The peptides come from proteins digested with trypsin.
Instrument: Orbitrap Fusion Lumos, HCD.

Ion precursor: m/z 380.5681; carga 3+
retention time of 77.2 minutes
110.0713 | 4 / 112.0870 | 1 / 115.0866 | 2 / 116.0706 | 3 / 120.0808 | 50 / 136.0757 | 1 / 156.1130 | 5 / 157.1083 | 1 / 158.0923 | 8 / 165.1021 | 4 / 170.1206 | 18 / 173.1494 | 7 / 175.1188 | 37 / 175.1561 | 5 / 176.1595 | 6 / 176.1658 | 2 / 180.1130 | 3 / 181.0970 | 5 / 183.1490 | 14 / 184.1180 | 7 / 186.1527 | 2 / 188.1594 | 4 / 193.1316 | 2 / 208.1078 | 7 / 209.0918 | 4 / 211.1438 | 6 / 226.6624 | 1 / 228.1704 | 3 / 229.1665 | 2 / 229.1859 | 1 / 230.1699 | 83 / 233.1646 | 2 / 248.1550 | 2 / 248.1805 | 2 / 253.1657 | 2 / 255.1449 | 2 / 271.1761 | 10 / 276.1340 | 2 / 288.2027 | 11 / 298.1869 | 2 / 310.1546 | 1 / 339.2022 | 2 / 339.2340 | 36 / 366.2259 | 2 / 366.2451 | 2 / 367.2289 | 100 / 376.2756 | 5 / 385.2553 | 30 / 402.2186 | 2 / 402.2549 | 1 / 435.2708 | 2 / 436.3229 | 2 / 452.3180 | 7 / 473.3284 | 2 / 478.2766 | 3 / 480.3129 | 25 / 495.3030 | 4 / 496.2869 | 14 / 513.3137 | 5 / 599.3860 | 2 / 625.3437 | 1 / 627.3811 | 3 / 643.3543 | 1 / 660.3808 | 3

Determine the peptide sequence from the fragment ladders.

With m/z 380.5681 and charge 3+, the precursor has a neutral mass of 1138.682 Da.

y series from the C-terminal end, starting value H2O + H+ (19.018):
y1 175.1188: +156.1010 = R
y2 288.2027: +113.0839 = L/I
y3 385.2553: +97.0526 = P
y4 513.3137: +128.0584 = Q
y5 660.3808: +147.0671 = F
Interval from the last y ion to the full peptide (MH+): 479.31 = a gap (could be H + L/I, after taking off the terminal +229.16, in either order)

b series, read from the N-terminus, starting from a proton (1.007):
b1 367.2289: +366.2216 = H with the terminal +229.16
b2 480.3129: +113.0840 = L/I
b3 627.3811: +147.0682 = F

Spectrum assigned to (tmt)-HLFQPLR (calc. 1138.681 Da). The steps do not tell L from I, so the letters chosen there are not shown by the ladders.

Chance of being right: 0.99
What each peak is: immonium H 110.0713 | immonium R-NH3 112.0870 | immonium F 120.0808 | y1-H2O 157.1083 | y1-NH3 158.0923 | y1 175.1188 | internal PL-CO 183.1490 | b1^2+ 184.1180 | y3^2+ 193.1316 | internal PL 211.1438 | tag ion 230.1699 | y2-NH3 271.1761 | internal FQ 276.1340 | y2 288.2027 | internal QPL 339.2022 | a1 339.2340 | b1 367.2289 | y3 385.2553 | a2 452.3180 | b2 480.3129 | y4-H2O 495.3030 | y4-NH3 496.2869 | y4 513.3137 | a3 599.3860 | b3 627.3811 | y5-NH3 643.3543 | y5 660.3808